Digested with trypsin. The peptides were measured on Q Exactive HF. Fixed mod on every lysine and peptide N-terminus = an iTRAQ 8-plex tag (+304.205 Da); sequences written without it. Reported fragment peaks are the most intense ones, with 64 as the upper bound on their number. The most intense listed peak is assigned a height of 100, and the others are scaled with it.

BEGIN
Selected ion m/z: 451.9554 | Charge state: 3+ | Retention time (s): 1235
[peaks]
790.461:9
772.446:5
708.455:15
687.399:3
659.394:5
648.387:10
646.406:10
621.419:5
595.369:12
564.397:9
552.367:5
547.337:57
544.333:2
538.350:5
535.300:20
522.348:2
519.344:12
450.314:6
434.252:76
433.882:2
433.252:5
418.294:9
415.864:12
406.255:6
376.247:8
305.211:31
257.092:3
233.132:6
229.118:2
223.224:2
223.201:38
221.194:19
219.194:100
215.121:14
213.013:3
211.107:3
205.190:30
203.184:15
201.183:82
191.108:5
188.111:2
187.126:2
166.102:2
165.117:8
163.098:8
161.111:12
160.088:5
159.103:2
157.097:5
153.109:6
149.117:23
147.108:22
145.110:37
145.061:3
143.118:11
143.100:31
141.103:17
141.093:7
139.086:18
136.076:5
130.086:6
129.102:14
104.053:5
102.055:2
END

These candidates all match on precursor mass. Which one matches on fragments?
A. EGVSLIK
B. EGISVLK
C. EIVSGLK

Result: C, EIVSGLK.

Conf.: 98%
Ion assignments: 102.055 is immonium E, 305.211 is intact tag, 406.255 is a1, 434.252 is b1, 519.344 is a2, 547.337 is b2, 564.397 is y2, 621.419 is y3, 646.406 is b3, 708.455 is y4, 772.446 is b5-H2O, 790.461 is b5